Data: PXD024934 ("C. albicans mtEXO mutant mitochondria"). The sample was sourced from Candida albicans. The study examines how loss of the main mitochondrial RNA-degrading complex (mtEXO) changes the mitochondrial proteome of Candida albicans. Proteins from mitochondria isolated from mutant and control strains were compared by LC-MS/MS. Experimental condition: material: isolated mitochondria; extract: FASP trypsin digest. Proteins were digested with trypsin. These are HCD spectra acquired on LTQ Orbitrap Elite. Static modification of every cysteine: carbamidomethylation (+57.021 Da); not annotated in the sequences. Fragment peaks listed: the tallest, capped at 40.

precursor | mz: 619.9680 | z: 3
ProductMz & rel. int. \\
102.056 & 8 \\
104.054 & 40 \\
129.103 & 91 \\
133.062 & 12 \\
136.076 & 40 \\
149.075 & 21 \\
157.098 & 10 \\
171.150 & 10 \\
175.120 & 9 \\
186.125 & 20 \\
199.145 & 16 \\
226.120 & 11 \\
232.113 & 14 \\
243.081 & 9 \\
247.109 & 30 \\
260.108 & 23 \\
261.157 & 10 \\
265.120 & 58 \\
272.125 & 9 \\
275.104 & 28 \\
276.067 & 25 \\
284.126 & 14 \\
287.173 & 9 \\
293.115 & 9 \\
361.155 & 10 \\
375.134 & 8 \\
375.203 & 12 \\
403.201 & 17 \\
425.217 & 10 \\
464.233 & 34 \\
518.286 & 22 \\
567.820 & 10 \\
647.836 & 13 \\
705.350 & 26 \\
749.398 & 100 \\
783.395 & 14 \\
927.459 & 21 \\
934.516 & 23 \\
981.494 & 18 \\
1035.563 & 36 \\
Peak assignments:
175.12	y1 +R
425.22	y3 +SY
749.40	y6 +PQV
375.20	y6^2
934.52	y8 +GK
1035.56	y9 +T
518.29	y9^2
567.82	y10^2 +V
647.84	y11^2 +C
705.35	y12^2 +D
783.40	y14^2 +GV
293.12	b2 +EY
275.10	b2-18
102.06	a1
265.12	a2
129.10	internal GV-28
157.10	internal GV
186.13	internal GK
226.12	internal PQ
232.11	internal CV-28
260.11	internal CV
272.13	internal GVD
276.07	internal DC
287.17	internal TGK
361.16	internal CVT
375.13	internal VDC
136.08	immonium Y
Top candidate: EYGVDCVTGKPQVSYR [secure]
Modified residues: only the fixed ones; Elemental formula: C80H124N22O27S; Precursor mass error: +5.1 ppm; Explained intensity: 72%; Protein match: Elongation factor G, mitochondrial (MEF1, Q5AL45); Taxon: Candida albicans; Neutral mass: 1856.882 Da